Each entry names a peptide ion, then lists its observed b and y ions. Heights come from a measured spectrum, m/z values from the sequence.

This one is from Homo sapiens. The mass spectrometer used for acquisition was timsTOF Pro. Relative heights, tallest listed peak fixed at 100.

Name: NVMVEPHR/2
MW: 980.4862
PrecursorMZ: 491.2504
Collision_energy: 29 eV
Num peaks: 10
312.178 26 y2
345.159 46 b3
409.231 99 y3
444.228 31 b4
538.273 55 y4
637.342 100 y5
670.323 33 b6
768.382 92 y6
807.382 26 b7
867.451 25 y7

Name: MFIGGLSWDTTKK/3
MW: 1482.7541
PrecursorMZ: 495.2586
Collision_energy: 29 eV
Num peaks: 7
376.255 98 y3
389.708 57 y6(2+)
592.330 44 y5
778.409 53 y6
865.441 54 y7
1035.547 42 y9
1092.568 100 y10

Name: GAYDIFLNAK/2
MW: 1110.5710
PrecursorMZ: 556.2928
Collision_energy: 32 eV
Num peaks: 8
218.150 63 y2
332.193 48 y3
407.156 30 b4
445.277 23 y4
592.345 100 y5
705.429 51 y6
820.456 75 y7
983.520 27 y8